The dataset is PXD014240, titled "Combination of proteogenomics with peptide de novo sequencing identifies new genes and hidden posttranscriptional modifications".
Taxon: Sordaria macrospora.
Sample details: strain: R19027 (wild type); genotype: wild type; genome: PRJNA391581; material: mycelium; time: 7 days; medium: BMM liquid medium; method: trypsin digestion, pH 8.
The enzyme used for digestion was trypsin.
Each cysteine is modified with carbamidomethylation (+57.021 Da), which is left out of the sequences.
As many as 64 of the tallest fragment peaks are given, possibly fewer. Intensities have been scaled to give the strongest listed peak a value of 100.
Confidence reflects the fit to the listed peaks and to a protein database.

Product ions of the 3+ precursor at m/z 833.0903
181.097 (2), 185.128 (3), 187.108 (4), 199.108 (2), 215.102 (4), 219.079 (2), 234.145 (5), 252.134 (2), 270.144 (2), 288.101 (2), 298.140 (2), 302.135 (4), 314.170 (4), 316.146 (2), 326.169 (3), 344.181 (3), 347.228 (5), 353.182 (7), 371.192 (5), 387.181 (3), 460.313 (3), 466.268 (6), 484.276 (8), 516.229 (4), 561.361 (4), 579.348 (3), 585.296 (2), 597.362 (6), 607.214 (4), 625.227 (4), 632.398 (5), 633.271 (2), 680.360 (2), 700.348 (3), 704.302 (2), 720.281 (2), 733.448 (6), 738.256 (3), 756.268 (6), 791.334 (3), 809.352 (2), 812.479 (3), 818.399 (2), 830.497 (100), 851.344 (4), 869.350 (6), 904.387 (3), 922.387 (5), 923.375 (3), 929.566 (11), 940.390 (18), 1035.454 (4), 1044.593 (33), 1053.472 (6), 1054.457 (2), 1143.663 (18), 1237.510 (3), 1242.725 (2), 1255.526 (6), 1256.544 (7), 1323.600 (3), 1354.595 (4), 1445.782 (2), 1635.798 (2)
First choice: MSSFGDMIALSDVVDVPTATIISK
P(correct): 0.99
Competing matches: none close
PTMs: none | Molecular formula: C109H181N25O37S2 | Calculated mass: 2496.2492 Da | Mass error: -0.0 ppm | Backbone bonds with an ion: 17 of 23 | Source protein: MGS-like domain-containing protein (SMACR_05730, A0A8S8ZBR0) | Protein positions: 312-335 | Order taken from the database: M1-S2, S3-D6, S11-D12, S23-K24
Peak annotations: 830.497 = y(8)+; 1044.593 = y(10)+; 1143.663 = y(11)+; 940.390 = b(9)+; 929.566 = y(9)+; 484.276 = internal PTATI; 1053.472 = b(10)+; 1255.526 = b(12)+; 869.350 = b(8)+; 597.362 = internal PTATII; 756.268 = b(7)+; 733.448 = y(7)+; 234.145 = y(2)+; 632.398 = y(6)+; 371.192 = internal PTAT; 922.387 = b(9)-H2O+; 347.228 = y(3)+; 302.135 = internal SDV; 1035.454 = b(10)-H2O+; 561.361 = y(5)+; 851.344 = b(8)-H2O+; 607.214 = b(6)-H2O+; 187.108 = internal DV-CO; 314.170 = internal DVV; 625.227 = b(6)+; 1354.595 = b(13)+; 215.102 = internal DV; 1237.510 = b(12)-H2O+; 738.256 = b(7)-H2O+; 460.313 = y(4)+; 812.479 = y(8)-H2O+; 185.128 = internal IA; 288.101 = b(3)-H2O+; 1242.725 = y(12)+; 219.079 = b(2)+; 270.144 = internal PTA; 199.108 = internal PT; 181.097 = internal PT-H2O; 252.134 = internal PTA-H2O